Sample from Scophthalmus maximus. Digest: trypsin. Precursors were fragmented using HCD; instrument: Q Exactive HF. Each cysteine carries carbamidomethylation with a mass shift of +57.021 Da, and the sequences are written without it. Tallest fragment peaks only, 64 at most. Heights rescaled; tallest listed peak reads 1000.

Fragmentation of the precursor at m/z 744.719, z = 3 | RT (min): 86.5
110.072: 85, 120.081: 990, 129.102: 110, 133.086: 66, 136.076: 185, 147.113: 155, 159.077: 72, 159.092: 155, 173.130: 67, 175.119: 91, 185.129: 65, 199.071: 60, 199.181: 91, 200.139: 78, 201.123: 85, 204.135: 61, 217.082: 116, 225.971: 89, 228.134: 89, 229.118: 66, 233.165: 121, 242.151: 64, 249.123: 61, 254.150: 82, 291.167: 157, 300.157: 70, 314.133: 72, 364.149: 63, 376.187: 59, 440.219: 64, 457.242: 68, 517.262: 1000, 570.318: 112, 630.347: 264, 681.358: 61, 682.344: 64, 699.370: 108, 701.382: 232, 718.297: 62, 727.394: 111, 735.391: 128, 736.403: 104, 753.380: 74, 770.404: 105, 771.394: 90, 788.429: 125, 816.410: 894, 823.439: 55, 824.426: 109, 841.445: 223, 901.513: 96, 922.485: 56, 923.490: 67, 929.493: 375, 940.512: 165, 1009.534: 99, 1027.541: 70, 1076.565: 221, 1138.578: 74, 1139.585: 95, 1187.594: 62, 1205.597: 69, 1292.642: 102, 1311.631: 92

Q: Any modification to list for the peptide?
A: No modification to report.

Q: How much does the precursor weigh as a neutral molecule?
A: Multiplying (m/z − 1.00728) by 3 gives a neutral mass of 2231.135 Da.

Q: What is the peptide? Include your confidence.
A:
  ASLNALEAAVSEFIDALPESGK - very strong

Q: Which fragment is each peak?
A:
ion	m/z
y1	147.113
y2	204.135
y3	291.167
y5	517.262
y6	630.347
y7	701.382
y8	816.410
y9	929.493
y10	1076.565
y11	1205.597
y12	1292.642
b2	159.077
b5	457.242
b7	699.370
b8	770.404
b9	841.445
b10	940.512
b11	1027.541
y1-H2O	129.102
y11-H2O	1187.594
b3-H2O	254.150
b5-NH3	440.219
b7-H2O	681.358
b7-NH3	682.344
b8-NH3	753.380
b9-H2O	823.439
b10-NH3	923.490
b11-H2O	1009.534
b12-H2O	1138.578
internal-SL-CO	173.130
internal-AL	185.129
internal-SE-H2O	199.071
internal-LN-CO	200.139
internal-SL	201.123
internal-SE	217.082
internal-LN	228.134
internal-ID	229.118
internal-AAV	242.151
internal-IDA	300.157
internal-PES	314.133
internal-SEF	364.149
internal-FID	376.187
imm. F	120.081
b12-H2O 13C	1139.585

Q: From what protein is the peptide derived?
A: 2-oxo-4-hydroxy-4-carboxy-5-ureidoimidazoline decarboxylase (A0A8D3CZZ4), residues 39 to 60 (shared; other genes: 2).

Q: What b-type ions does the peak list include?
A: b2, b5, b7, b8, b9, b10 and b11.

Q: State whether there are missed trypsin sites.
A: None.

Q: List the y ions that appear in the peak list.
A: y1, y2, y3, y5, y6, y7, y8, y9, y10, y11 and y12.